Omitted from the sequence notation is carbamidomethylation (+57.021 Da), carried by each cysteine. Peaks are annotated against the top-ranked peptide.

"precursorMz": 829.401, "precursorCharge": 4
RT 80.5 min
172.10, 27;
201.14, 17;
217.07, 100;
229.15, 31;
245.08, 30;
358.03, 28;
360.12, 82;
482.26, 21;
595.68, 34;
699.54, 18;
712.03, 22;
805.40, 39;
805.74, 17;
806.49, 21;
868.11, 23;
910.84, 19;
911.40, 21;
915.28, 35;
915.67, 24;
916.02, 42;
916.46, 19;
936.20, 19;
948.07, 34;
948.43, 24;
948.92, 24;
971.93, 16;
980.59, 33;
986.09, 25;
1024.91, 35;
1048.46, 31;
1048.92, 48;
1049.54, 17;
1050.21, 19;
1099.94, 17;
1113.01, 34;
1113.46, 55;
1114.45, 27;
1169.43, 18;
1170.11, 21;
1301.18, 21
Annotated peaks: 217.07 -> a2, 245.08 -> b2, 360.12 -> b3, 595.68 -> y11++, 699.54 -> y18+++, 805.40 -> y8, 805.74 -> y14++, 910.84 -> y23+++, 915.28 -> y16++, 948.07 -> y24+++, 986.09 -> y25+++, 1048.92 -> y18++, 1113.46 -> y19++, 1169.43 -> y20++
Likeliest peptide: MLDLLEDFLEHEGYKYERIDGGITGNMR (confidence 0.90)
Calculated monoisotopic mass: 3313.5747 Da; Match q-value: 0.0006; Protein match: Chromodomain-helicase-DNA-binding protein 4 (CHD4, Q14839); Location: 1078-1105; Observed mass: 3313.575 Da; Stretches of unproven order: M1-L2, E6-F8, H11-E12, G13-Y14, K15-E17, R18-D20, G21-R28

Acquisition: Source species: Homo sapiens. Experimental condition: strain: U2OS; material: cell lysate immunoprecipitate; treatment: neocarzinostatin; time: 2 h; antibody: control IgG; extract: immunoprecipitation, on-bead digestion. For digestion, trypsin was used. The measurements used Orbitrap Fusion Lumos as the mass spectrometer and HCD for fragmentation. MS2 resolution: low (0.5 m/z tolerance).